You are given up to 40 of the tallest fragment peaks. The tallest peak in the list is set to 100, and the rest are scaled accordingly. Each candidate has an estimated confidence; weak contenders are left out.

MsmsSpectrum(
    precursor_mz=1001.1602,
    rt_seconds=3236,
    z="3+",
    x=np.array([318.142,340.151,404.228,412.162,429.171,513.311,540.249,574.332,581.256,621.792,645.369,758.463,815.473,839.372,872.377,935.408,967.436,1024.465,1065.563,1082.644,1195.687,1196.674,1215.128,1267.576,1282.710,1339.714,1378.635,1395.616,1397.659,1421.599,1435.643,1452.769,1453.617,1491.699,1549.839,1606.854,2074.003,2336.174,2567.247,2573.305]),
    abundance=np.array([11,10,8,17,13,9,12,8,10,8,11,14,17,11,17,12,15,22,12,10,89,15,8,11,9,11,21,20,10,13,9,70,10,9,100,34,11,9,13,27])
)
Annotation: 404.23 -> y4, 574.33 -> y6, 645.37 -> y7, 758.46 -> y8, 815.47 -> y9, 513.31 -> y11++, 1082.64 -> y12, 1195.69 -> y13, 1282.71 -> y14, 1339.71 -> y15, 1452.77 -> y16, 1549.84 -> y17, 1606.85 -> y18, 2573.31 -> y28, 429.17 -> b5, 1267.58 -> b14, 1395.62 -> b15, 1378.64 -> b31++
First choice: GDAGQP(+15.99)GEKGP(+15.99)P(+15.99)GAQGPP(+15.99)GSP(+15.99)GPLGIAGLTGAR
Conf.: favoured
Other possibilities: none in contention

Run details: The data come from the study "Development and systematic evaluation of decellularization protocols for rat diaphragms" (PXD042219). The analysed material came from Rattus norvegicus. The digesting enzyme was trypsin. The measurements were made on impact II.